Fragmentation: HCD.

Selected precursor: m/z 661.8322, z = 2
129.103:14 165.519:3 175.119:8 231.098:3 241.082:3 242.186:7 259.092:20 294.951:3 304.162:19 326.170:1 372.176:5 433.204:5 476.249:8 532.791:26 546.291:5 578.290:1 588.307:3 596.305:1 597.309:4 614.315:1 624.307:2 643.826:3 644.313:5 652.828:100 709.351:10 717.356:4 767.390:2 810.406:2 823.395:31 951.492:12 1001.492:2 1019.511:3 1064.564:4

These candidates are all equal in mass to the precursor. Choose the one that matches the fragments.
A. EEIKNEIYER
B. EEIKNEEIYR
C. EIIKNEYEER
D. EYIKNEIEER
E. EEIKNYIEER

E, EEIKNYIEER. Totals of matched b and y ions: 13 for A, 11 for B, 5 for C, 6 for D and 15 for E.

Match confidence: firm, 99%
Fragment ions:
  175.119 y1+
  231.098 a2+
  241.082 b2-H2O+
  242.186 int. IK
  259.092 b2+
  304.162 y2+
  372.176 b3+
  433.204 y3+
  476.249 y7++
  532.791 y8++
  546.291 y4+
  588.307 y9-H2O++
  596.305 b5-H2O+
  597.309 y9++
  614.315 b5+
  652.828 precursor-H2O++
  709.351 y5+
  823.395 y6+
  951.492 y7+
  1001.492 b8-H2O+
  1019.511 b8+
  1064.564 y8+